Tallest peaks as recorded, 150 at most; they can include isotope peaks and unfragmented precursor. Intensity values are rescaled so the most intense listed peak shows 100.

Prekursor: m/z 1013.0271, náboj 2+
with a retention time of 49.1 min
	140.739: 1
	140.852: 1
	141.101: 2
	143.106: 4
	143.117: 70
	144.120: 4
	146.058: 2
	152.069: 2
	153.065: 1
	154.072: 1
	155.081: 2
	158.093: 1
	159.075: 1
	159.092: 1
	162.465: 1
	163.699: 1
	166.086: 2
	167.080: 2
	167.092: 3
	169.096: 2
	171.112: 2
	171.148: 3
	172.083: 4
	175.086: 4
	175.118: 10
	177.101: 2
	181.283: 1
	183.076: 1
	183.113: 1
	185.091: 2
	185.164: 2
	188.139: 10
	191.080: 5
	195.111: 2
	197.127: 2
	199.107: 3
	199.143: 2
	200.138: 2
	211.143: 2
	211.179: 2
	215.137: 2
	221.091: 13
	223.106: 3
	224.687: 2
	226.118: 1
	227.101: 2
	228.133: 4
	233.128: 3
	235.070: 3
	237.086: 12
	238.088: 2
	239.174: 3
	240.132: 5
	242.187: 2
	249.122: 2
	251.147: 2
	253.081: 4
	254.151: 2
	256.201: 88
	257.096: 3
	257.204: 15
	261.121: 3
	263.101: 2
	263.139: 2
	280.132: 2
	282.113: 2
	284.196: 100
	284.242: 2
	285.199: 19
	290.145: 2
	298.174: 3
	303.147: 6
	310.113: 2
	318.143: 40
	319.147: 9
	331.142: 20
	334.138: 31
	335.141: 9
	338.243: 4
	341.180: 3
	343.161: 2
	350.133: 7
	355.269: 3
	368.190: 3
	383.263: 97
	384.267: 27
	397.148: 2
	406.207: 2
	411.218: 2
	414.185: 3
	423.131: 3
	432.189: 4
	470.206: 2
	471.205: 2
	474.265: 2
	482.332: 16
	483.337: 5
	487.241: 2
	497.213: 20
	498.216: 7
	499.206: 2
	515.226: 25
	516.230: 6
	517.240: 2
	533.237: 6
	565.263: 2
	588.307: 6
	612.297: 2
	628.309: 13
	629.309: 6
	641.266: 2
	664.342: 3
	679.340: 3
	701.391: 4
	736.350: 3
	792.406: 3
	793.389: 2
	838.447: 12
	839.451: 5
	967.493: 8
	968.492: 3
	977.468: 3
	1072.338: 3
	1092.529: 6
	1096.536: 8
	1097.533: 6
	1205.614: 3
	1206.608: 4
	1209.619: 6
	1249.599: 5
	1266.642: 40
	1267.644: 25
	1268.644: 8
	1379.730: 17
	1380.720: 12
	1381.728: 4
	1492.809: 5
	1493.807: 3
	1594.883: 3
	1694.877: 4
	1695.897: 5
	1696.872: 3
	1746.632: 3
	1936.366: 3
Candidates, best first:
- (cam)-IC(cam)TTLIGLEEHLNALDR [0.90]
Mass error: +1.8 ppm
Intensity explained: 41%
Cleavages seen: 15 of 16
Residues the ladder does not order: A14-L15
Labelled peaks:
a1	143.12
a1 isotope	144.12
y1-NH3	158.09
b1	171.11
y1	175.12
int LIG	284.20
int LIG isotope	285.20
y2	290.15
a2	303.15
b2	331.14
b3	432.19
y4	474.27
b4-H2O	515.23
b4-H2O isotope	516.23
b4	533.24
y5	588.31
b5-H2O	628.31
b5-H2O isotope	629.31
y6	701.39
y7	838.45
y7 isotope	839.45
y8	967.49
y8 isotope	968.49
y9	1096.54
y9 isotope	1097.53
y10	1209.62
y11	1266.64
y11 isotope	1267.64
y11 2nd isotope	1268.64
y12	1379.73
y13	1492.81
y13 isotope	1493.81

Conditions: enzyme=trypsin. Fragmentation by HCD.